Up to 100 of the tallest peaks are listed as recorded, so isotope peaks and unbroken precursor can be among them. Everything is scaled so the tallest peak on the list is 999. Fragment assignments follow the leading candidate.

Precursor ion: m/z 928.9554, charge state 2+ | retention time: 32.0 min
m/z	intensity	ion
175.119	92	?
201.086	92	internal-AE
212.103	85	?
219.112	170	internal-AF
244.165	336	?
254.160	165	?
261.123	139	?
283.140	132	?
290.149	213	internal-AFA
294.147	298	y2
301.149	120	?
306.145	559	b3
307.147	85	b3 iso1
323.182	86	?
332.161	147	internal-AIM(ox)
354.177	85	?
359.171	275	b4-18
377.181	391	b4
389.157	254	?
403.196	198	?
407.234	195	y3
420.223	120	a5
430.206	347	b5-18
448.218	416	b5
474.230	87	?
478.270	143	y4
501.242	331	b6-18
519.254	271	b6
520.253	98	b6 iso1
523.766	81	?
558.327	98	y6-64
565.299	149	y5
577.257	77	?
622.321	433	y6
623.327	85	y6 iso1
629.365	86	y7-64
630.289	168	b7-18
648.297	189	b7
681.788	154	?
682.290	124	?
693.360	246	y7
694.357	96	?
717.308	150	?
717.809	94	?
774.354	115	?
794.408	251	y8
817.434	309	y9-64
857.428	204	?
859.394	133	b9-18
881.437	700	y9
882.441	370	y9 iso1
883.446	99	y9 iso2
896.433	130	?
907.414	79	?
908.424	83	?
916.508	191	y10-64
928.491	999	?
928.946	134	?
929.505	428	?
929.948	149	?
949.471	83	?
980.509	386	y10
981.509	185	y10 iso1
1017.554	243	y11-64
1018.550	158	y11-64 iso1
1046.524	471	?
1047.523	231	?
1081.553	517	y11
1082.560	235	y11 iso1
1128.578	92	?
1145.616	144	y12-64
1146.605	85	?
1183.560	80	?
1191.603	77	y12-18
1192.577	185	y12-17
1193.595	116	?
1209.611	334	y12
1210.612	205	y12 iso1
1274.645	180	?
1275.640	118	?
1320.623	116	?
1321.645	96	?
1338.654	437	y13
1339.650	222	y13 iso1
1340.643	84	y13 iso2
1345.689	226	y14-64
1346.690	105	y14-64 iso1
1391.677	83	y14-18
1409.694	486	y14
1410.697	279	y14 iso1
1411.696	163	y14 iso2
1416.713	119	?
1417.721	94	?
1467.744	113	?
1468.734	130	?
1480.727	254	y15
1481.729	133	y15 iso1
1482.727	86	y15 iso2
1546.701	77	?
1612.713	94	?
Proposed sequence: SAFAAAEQTVSTAGSAIM(ox)K - firm
Modifications: oxidation on M18; Precursor mass error: -1.3 ppm; Matched intensity: 64%; Backbone bonds with an ion: 15 of 18; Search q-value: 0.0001

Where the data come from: Derived from Nicotiana benthamiana. Recorded for this sample: material: leaf; treatment: biotin labelling; extract: streptavidin enrichment of biotinylated proteins. Enzyme used for proteolysis: trypsin. Instrument: Q Exactive (fragmentation by HCD).